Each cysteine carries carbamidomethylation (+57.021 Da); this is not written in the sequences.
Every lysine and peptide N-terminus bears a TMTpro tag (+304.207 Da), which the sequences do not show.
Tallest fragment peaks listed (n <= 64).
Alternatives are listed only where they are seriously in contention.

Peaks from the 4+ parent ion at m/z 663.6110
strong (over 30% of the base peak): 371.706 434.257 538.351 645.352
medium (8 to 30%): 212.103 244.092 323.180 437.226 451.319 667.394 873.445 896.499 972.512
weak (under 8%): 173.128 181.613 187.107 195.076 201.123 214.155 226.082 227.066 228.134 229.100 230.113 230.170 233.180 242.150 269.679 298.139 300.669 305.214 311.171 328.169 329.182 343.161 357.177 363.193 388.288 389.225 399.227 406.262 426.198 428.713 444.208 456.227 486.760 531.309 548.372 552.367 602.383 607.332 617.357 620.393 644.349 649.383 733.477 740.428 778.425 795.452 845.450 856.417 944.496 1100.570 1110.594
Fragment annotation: int LS-CO at 173.128, int LS at 201.123, int PN at 212.103, int QL-CO at 214.155, int VQ at 228.134, int PM at 229.100, int TQ at 230.113, int QL at 242.150, int QD at 244.092, y2²⁺ at 269.679, tag ion at 305.214, int QLS-H2O at 311.171, int PMV at 328.169, int QLS at 329.182, int QDV at 343.161, int IQD at 357.177, y4-H2O²⁺ at 389.225, a1 at 406.262, b1 at 434.257, int SIQD at 444.208, y1 at 451.319, int PMVQ at 456.227, b2 at 531.309, y2 at 538.351, a3 at 617.357, b3 at 645.352, y3-H2O at 649.383, y3 at 667.394, y4-NH3 at 778.425, y4 at 795.452, a5 at 845.450, b5-NH3 at 856.417, b5 at 873.445, y5 at 896.499, b6 at 972.512, b7 at 1100.570, y7 at 1110.594
Best match: EPNPMVQLSIQDVTQESK, 99%
Chemical formula: C102[13C]14H193N25[15N]4O38S
Calculated monoisotopic mass: 2650.4133 Da
Bonds covered: 12 of 17
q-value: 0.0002
Neutral mass: 2650.415 Da
Residues whose order the peaks leave open: P4-M5, L8-Q11, D12-V13

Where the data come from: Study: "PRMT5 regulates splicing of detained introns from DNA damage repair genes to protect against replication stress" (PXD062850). The sample originates from Homo sapiens. Urea lysis, reduction and alkylation, chloroform-methanol precipitation, LysC/trypsin digestion, TMT labelling, basic pH reversed-phase fractionation (96 concatenated to 24, 12 analysed), LC-MS/MS on Orbitrap Eclipse. The sample: material: Merkel cell carcinoma cells. Proteolytic enzyme: trypsin. Acquired on Orbitrap Eclipse with HCD.